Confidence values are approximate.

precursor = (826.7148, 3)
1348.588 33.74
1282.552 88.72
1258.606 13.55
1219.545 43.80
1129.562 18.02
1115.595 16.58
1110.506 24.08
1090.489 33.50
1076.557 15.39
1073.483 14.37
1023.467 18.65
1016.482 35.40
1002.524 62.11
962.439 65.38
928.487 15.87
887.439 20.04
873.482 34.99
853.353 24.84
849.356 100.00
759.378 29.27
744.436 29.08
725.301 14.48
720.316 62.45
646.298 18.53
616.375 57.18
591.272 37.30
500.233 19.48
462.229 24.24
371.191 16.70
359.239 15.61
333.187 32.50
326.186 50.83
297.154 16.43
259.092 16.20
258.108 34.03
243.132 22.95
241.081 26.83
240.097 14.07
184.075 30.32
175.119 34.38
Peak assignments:
- y1 +R, 175.119
- y3 +SA, 333.187
- y4 +E, 462.229
- y5 +E, 591.272
- y6 +E, 720.316
- y7 +E, 849.356
- y8 +L, 962.439
- y9 +Q, 1090.489
- y10 +E, 1219.545
- y11 +E, 1348.588
- b5, 646.298
- b6 +I, 759.378
- b7 +Q, 887.439
- b8 +E, 1016.482
- b9 +L, 1129.562
- b10 +E, 1258.606
- y9-NH3, 1073.483
- b6-H2O++, 371.191
- b8-NH3++, 500.233
- QE-H2O internal, 240.097
- EE-H2O internal, 241.081
- EL internal, 243.132
- QE internal, 258.108
- EE internal, 259.092
Shortlist:
1. KM(+15.99)QQNIQELEEQLEEEESAR isolated at M+1 - 0.90
Modified residues: oxidation on M2
Backbone bonds with an ion: 14 of 19
Species: Mus musculus

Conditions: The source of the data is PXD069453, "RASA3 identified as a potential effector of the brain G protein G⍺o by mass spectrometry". Sample source (organism): Mus musculus. Sample conditions: material: whole brain lysate immunoprecipitate; treatment: anti-Gαo IP, GTPγS; dose: 100 µM nucleotide; extract: gel plug in-gel tryptic digest. The protease here was trypsin. Instrument of acquisition: Q Exactive Plus.